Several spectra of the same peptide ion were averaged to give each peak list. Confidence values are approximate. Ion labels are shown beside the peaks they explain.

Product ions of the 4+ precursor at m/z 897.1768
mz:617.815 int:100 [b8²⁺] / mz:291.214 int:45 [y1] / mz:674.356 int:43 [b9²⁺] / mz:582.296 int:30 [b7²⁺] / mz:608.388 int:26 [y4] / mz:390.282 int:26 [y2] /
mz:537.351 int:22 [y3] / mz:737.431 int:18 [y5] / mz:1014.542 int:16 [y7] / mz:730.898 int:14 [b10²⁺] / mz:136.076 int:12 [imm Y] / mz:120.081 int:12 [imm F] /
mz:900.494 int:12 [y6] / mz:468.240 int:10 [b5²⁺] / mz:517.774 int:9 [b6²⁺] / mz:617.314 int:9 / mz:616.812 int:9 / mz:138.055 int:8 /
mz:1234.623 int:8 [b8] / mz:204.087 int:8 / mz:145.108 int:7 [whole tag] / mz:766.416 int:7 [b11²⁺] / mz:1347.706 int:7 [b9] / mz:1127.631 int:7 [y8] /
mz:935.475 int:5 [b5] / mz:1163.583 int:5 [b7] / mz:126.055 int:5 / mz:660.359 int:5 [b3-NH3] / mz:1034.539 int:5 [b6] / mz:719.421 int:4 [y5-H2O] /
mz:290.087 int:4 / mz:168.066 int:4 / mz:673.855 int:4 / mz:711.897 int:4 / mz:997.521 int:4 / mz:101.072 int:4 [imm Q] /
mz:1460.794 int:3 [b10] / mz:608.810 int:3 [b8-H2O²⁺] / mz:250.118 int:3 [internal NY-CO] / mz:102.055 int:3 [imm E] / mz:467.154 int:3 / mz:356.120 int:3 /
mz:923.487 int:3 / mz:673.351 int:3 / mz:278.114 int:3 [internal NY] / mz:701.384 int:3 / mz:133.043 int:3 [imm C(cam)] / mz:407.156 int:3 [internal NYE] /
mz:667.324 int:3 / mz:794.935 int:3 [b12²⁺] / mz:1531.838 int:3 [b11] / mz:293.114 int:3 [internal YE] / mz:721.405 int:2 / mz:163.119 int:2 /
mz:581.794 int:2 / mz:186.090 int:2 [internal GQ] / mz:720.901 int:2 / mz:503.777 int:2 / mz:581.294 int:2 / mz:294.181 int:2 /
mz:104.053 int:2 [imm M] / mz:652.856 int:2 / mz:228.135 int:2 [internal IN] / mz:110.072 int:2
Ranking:
* [iTRAQ4plex]-MK[iTRAQ4plex]EEEVEALLAGQEDS[Phospho]NGC[Carbamidomethyl]INYEAFVK[iTRAQ4plex] 99%
Modified residues: an iTRAQ 4-plex tag on the N-terminus, an iTRAQ 4-plex tag on K2, phosphorylation on S16, carbamidomethylation on C19 and an iTRAQ 4-plex tag on K27
Formula: C143[13C]9H242N36[15N]3O54PS2
Theoretical neutral mass: 3584.6781 Da
Explained intensity: 84%
From protein: Myosin light chain 1/3, skeletal muscle isoform (Myl1, P05977)
Protein positions: 157-183
Residues the ladder does not order: M1-E5, Q13-C19

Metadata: Derived from Mus musculus. Peptide fragmentation: HCD.